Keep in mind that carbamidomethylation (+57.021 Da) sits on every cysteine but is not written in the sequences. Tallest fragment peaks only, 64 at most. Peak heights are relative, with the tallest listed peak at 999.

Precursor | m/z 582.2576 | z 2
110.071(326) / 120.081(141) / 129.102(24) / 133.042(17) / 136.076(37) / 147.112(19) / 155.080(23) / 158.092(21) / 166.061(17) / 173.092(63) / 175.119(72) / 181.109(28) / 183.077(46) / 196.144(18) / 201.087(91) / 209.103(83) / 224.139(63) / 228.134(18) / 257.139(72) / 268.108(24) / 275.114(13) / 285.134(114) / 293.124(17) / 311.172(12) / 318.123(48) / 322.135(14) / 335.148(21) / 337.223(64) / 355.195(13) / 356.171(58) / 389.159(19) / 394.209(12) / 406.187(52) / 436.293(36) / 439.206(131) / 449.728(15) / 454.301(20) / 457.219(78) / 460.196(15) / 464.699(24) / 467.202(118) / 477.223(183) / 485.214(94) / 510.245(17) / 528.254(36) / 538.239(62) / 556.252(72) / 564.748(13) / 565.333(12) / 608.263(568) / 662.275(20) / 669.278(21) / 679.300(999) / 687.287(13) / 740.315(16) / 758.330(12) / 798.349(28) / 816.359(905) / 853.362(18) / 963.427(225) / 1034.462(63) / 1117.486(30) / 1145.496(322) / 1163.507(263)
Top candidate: EAFHAMAACR (prob. 99%)
Modifications: only the fixed ones | Formula: C48H74N16O14S2 | Calculated mass: 1162.5012 Da | Bond coverage: 9 of 9 | Observed mass: 1162.501 Da | Residues the ladder does not order: none
Annotation:
y1	175.119
y2	335.148
y3	406.187
y4	477.223
y5	608.263
y6	679.300
y7	816.359
y8	963.427
y9	1034.462
b2	201.087
b4	485.214
b5	556.252
b6	687.287
b7	758.330
y1-NH3	158.092
y2-NH3	318.123
y3-NH3	389.159
y4-NH3	460.196
y6-NH3	662.275
b2-H2O	183.077
b4-H2O	467.202
b5-H2O	538.239
b6-H2O	669.278
b7-H2O	740.315
a2	173.092
a4	457.219
a5	528.254
p	1163.507
int(HA-CO)	181.109
int(HA)	209.103
int(FH-CO)	257.139
int(FH)	285.134
int(AFH)	356.171
Imm-H	110.071
Imm-F	120.081
Imm-C(cam)	133.042

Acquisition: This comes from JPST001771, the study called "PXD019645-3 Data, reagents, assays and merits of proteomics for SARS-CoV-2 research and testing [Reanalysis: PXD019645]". The sample: material: cells. Enzymatic digestion was performed using trypsin. Tandem mass spectra were obtained on Orbitrap Fusion Lumos.